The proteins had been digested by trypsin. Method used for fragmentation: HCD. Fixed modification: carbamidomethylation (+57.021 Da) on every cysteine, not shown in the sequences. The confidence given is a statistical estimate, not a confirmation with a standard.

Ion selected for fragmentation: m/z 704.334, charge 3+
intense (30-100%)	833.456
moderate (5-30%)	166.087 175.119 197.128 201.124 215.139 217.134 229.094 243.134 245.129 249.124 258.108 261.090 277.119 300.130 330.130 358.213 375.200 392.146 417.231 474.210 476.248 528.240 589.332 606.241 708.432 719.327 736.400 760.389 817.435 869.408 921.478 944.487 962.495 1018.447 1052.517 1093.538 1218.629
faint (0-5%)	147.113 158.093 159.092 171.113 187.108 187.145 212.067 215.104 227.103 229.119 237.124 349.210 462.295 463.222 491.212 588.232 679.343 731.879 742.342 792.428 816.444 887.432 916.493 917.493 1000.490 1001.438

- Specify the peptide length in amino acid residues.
  Number of residues: 18.

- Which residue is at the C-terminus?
  Arginine, i.e. R.

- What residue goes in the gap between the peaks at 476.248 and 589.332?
  The separation is 113.084, consistent with leucine or isoleucine (L/I) at residue mass 113.084.

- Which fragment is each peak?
  833.456 -> y7; 476.248 -> y4; 1093.538 -> y9; 962.495 -> y8; 589.332 -> y5; 215.139 -> internal LT; 736.400 -> y6; 606.241 -> b5; 217.134 -> internal PF-CO; 249.124 -> a2; 392.146 -> b3; 277.119 -> b2; 175.119 -> y1; 417.231 -> y7++; 245.129 -> internal PF; 375.200 -> y3; 229.094 -> internal NN; 261.090 -> internal ME; 300.130 -> internal NNA; 719.327 -> b6; 1018.447 -> b9; 944.487 -> y8-H2O; 330.130 -> internal DVD; 197.128 -> internal LT-H2O; 201.124 -> internal DI-CO; 358.213 -> internal PFL; 227.103 -> internal EP; 229.119 -> internal DI; 463.222 -> a4; 187.108 -> internal DV-CO; 187.145 -> internal LT-CO; 491.212 -> b4; 158.093 -> y1-NH3; 215.104 -> internal DV; 588.232 -> b5-H2O

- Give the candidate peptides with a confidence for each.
  * FEDVDINNAMEPFLTAER (secure)

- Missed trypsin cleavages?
  No site was missed.

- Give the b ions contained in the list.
  b2, b3, b4, b5, b6 and b9.

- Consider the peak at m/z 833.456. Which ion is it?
  The peak at m/z 833.456 comes from y7, that is, the last 7 residues (PFLTAER), charge 1+.